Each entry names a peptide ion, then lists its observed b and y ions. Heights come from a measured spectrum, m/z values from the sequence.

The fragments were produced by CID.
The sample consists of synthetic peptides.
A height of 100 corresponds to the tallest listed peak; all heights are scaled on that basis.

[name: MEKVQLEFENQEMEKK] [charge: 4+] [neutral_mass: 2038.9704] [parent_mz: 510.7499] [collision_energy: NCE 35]
  858.439	2 = b_7
  826.403	18 = y_13²⁺
  818.871	5 = b_13²⁺
  776.869	5 = y_12²⁺
  753.351	11 = b_12²⁺
  729.396	5 = b_6
  712.840	25 = y_11²⁺
  688.829	5 = b_11²⁺
  664.333	16 = y_5
  656.298	30 = y_10²⁺
  636.984	68 = y_15³⁺
  624.800	5 = b_10²⁺
  616.312	9 = b_5
  593.970	100 = y_14³⁺
  591.777	45 = y_9²⁺
  567.779	7 = b_9²⁺
  535.291	14 = y_4
  518.242	2 = y_8²⁺
  503.257	5 = b_8²⁺
  488.254	5 = b_4
  475.562	5 = y_11³⁺
  453.721	9 = y_7²⁺
  429.723	9 = b_7²⁺
  396.700	5 = y_6²⁺
  394.854	2 = y_9³⁺
  365.202	2 = b_6²⁺
  275.208	11 = y_2
  261.090	9 = b_2

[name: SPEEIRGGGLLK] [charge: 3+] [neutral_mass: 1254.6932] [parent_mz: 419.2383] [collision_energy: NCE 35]
  996.511	2 = b_10
  584.838	33 = y_11²⁺
  555.301	5 = b_11²⁺
  544.345	5 = y_6
  536.311	100 = y_10²⁺
  498.759	5 = b_10²⁺
  471.790	26 = y_9²⁺
  443.177	7 = b_4
  413.706	7 = b_8²⁺
  407.269	62 = y_8²⁺
  356.685	5 = b_6²⁺
  350.727	12 = y_7²⁺
  314.135	5 = b_3
  185.092	12 = b_2
  147.113	2 = y_1

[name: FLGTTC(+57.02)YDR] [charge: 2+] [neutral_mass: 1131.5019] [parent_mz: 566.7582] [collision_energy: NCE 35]
  985.441	3 = y_8
  958.398	4 = b_8
  872.357	100 = y_7
  843.371	2 = b_7
  815.335	7 = y_6
  714.288	17 = y_5
  680.307	4 = b_6
  613.240	11 = y_4
  520.277	2 = b_5
  493.224	9 = y_8²⁺
  453.209	6 = y_3
  436.682	3 = y_7²⁺
  419.229	5 = b_4
  408.171	1 = y_6²⁺
  357.647	2 = y_5²⁺
  318.181	3 = b_3
  290.146	3 = y_2
  261.160	17 = b_2
  175.119	3 = y_1

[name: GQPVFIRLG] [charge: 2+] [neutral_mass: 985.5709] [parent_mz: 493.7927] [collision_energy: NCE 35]
  801.498	45 = y_7
  798.462	2 = b_7
  642.361	2 = b_6
  605.377	7 = y_5
  529.277	3 = b_5
  465.282	3 = y_8²⁺
  458.309	4 = y_4
  456.277	7 = b_8²⁺
  401.253	100 = y_7²⁺
  399.735	1 = b_7²⁺
  382.208	3 = b_4
  345.224	3 = y_3
  186.087	11 = b_2

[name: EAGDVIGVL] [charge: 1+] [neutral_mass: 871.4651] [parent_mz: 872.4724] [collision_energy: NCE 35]
  743.430	3 = y_8
  741.378	100 = b_8
  642.309	12 = b_7
  585.288	25 = b_6
  500.344	2 = y_5
  472.204	9 = b_5
  401.276	4 = y_4
  373.135	2 = b_4